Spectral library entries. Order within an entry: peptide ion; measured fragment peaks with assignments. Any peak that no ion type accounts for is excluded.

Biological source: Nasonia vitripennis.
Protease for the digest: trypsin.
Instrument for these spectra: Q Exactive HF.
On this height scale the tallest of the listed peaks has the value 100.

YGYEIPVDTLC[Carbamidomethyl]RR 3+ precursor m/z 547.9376
136.076 100 imm Y
175.119 8 y1+
193.098 9 a2+
221.093 12 b2+
293.114 7 int. YE
350.133 5 int. GYE
353.195 14 y5++
508.769 39 y8++
565.310 19 y9++
620.830 6 y10-H2O++
629.831 18 y10++
711.362 23 y11++
739.875 47 y12++
999.503 5 y8-NH3+
How sure: 99%